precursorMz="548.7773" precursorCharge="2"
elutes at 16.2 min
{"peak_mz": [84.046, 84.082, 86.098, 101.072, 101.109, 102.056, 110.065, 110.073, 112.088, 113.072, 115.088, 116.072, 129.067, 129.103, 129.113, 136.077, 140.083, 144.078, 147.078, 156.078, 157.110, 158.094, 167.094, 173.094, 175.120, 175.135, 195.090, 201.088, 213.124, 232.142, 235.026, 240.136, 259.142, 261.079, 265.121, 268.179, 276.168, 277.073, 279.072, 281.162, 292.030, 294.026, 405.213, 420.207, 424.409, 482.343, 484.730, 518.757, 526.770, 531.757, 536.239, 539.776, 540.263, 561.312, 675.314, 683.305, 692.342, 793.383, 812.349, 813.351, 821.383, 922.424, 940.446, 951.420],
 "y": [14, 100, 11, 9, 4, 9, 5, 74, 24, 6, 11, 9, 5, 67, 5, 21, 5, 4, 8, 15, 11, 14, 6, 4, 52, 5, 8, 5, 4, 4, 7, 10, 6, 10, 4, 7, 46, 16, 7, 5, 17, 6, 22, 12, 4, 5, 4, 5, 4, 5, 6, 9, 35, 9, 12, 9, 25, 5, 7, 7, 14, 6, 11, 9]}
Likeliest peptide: RKEYDETR, probability 99%
Mods: none
Molecular formula: C45H73N15O17
Monoisotopic mass: 1095.5309 Da
Mass error: +8.3 ppm
Matched intensity: 54%
Bond coverage: 6 of 7
Protein: Chaperone protein DnaJ (dnaJ, A0QQD0)
Measured neutral mass: 1095.540 Da
Order not fixed by the main ion series: Y4-D5
Ion assignments: immonium E-H2O 84.046; immonium K-NH3 84.082; immonium K 101.109; immonium E 102.056; immonium R-NH3 112.088; a(1)+ 129.113; immonium Y 136.077; y(1)-H2O+ 157.110; y(1)-NH3+ 158.094; y(1)+ 175.120; y(2)-NH3+ 259.142; b(2)-NH3+ 268.179; y(2)+ 276.168; y(3)+ 405.213; KEYD internal 536.239; parent-H2O++ 539.776; parent-NH3++ 540.263; b(5)-NH3+ 675.314; y(5)+ 683.305; b(5)+ 692.342; y(6)+ 812.349; y(6)+ isotope 813.351; b(6)+ 821.383; b(7)+ 922.424; y(7)+ 940.446

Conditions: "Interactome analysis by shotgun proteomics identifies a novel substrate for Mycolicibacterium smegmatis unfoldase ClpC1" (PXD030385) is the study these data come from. Organism of origin: Mycolicibacterium smegmatis MC2 155. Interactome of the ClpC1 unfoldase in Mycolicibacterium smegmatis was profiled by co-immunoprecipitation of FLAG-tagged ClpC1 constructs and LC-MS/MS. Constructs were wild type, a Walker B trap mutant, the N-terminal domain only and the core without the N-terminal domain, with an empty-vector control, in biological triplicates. Sample conditions: strain: MC2155; treatment: anti-FLAG co-immunoprecipitation. Proteins were subjected to digestion with trypsin. Instrument used: Q Exactive.